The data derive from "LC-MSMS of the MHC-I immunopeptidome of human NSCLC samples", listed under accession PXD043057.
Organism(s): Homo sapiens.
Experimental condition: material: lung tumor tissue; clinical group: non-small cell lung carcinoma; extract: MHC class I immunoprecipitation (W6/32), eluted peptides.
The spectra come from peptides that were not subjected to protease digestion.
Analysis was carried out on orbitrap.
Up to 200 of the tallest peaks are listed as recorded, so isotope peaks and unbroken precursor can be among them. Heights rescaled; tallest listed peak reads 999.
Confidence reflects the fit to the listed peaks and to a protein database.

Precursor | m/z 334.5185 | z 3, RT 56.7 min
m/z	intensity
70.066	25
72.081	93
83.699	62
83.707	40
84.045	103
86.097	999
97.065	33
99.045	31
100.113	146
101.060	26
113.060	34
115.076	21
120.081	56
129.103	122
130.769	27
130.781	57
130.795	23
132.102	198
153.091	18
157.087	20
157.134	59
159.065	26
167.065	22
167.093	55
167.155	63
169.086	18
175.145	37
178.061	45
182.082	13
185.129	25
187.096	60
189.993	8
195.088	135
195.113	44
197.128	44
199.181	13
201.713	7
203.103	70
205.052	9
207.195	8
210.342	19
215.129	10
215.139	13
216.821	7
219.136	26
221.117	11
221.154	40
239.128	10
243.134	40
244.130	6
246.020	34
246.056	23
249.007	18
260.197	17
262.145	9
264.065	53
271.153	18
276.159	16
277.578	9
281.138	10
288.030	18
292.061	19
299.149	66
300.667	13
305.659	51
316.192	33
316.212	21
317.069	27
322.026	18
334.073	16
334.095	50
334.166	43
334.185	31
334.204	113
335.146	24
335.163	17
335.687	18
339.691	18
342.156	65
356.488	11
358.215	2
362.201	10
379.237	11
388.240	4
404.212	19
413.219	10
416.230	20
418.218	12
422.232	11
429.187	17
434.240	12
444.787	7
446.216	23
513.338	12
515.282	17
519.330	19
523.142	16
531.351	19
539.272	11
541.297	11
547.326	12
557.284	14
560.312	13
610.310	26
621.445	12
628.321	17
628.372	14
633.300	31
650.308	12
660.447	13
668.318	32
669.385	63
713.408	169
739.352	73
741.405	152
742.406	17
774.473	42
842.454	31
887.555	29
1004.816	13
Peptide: GHFSKALEL
Posterior probability: 99%
Modified residues: none | Chemical formula: C46H72N12O13 | Precursor error: -0.5 ppm | Matched intensity: 45% | Cleavages seen: 7 of 8 | Protein match: Intraflagellar transport protein 140 homolog (IFT140, Q96RY7) | Residues: 1092-1100 | Taxon: Homo sapiens | Observed mass: 1000.534 Da | Order taken from the database: G1-H2
Explained peaks:
84.045  E-H2O immonium
86.097  L/I immonium
120.081  F immonium
132.102  y1
157.134  AL-CO internal
167.093  a2
185.129  AL internal
195.088  b2
243.134  y2-H2O
305.659  b6-H2O^2
342.156  b3
362.201  b7-H2O^2
429.187  b4
434.240  FSKA internal
539.272  b5-H2O
557.284  b5
610.310  b6-H2O
628.321  b6
713.408  a7
741.405  b7
742.406  b7 isotope